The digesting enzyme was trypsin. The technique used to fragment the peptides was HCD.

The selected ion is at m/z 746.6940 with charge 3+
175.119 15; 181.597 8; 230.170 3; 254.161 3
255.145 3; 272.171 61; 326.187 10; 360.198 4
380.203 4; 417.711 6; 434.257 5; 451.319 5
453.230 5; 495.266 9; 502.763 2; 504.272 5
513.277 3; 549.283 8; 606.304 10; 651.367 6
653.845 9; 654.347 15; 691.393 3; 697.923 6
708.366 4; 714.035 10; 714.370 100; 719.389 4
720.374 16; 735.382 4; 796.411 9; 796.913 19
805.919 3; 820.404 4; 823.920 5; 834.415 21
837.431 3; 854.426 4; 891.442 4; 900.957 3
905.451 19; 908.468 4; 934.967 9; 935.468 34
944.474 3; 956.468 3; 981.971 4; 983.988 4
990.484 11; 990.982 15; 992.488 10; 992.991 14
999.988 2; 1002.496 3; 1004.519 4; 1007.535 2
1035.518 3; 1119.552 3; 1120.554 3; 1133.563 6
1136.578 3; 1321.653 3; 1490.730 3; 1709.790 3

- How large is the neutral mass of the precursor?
  2237.060 Da, which is the difference m/z − 1.00728 multiplied by 3.

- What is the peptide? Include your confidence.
  [TMTpro]-EDGIDAVEVAADRPGS[Phospho]PR (confidence 0.99)

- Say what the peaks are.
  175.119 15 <y1>; 181.597 8 <unknown>; 230.170 3 <unknown>; 254.161 3 <y2-18>
255.145 3 <y2-17>; 272.171 61 <y2>; 326.187 10 <y6-98^2>; 360.198 4 <unknown>
380.203 4 <unknown>; 417.711 6 <unknown>; 434.257 5 <b1>; 451.319 5 <unknown>
453.230 5 <unknown>; 495.266 9 <y5-98>; 502.763 2 <unknown>; 504.272 5 <y10-98^2>
513.277 3 <unknown>; 549.283 8 <b2>; 606.304 10 <b3>; 651.367 6 <y6-98>
653.845 9 <y13-98^2>; 654.347 15 <unknown>; 691.393 3 <a4>; 697.923 6 <unknown>
708.366 4 <unknown>; 714.035 10 <p-98^3>; 714.370 100 <unknown>; 719.389 4 <b4>
720.374 16 <unknown>; 735.382 4 <unknown>; 796.411 9 <y16-98^2>; 796.913 19 <unknown>
805.919 3 <unknown>; 820.404 4 <unknown>; 823.920 5 <unknown>; 834.415 21 <b5>
837.431 3 <y8-98>; 854.426 4 <unknown>; 891.442 4 <unknown>; 900.957 3 <unknown>
905.451 19 <b6>; 908.468 4 <y9-98>; 934.967 9 <b16-98^2>; 935.468 34 <unknown>
944.474 3 <unknown>; 956.468 3 <unknown>; 981.971 4 <unknown>; 983.988 4 <unknown>
990.484 11 <unknown>; 990.982 15 <unknown>; 992.488 10 <unknown>; 992.991 14 <unknown>
999.988 2 <unknown>; 1002.496 3 <unknown>; 1004.519 4 <b7>; 1007.535 2 <y10-98>
1035.518 3 <unknown>; 1119.552 3 <unknown>; 1120.554 3 <unknown>; 1133.563 6 <b8>
1136.578 3 <y11-98>; 1321.653 3 <unknown>; 1490.730 3 <unknown>; 1709.790 3 <unknown>

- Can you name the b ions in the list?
  b1, b2, b3, b4, b5, b6, b7 and b8.

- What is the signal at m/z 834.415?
  The m/z 834.415 peak is b5, meaning the first 5 residues (EDGID), charge 1+.